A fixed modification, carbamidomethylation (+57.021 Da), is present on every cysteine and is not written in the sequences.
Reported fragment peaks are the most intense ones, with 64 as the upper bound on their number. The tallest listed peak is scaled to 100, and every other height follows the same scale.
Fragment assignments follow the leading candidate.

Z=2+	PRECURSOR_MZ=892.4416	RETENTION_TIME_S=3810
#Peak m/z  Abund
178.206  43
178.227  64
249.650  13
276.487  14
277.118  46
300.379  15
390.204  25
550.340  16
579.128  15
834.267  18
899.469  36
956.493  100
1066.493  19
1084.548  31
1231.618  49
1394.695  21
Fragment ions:
277.12  b2
390.20  b3
899.47  y7
956.49  y8
1084.55  y9
1231.62  y10
Top candidate: FELYFQGPSSNK(gg)PR - 0.90
Calculated monoisotopic mass: 1782.8689 Da
Precursor error: -0.2 ppm
Explained intensity: 55%
Backbone bonds with an ion: 6 of 13
From protein: DNA replication licensing factor MCM7 (MCM7, P33993)
Protein's organism: Homo sapiens
Neutral mass: 1782.869 Da
Order not shown by the fragments: F1-E2, P8-R14

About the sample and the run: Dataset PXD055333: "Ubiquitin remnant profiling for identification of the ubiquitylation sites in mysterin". Sample species: Homo sapiens. HEK293T lysates trypsin-digested; K-ε-GG ubiquitin remnant peptides enriched (PTMScan kit); EASY-nLC 1200 C18 120-min gradient; Orbitrap Fusion Lumos DDA, HCD 30%. Experimental condition: strain: HEK293T; material: cells; genotype: mysterin RZ finger mutant (H4509A) overexpression; extract: K-ε-GG ubiquitin remnant peptide enrichment. The proteins underwent trypsin digestion. The mass spectrometer used was Orbitrap Fusion Lumos, with HCD as the fragmentation method.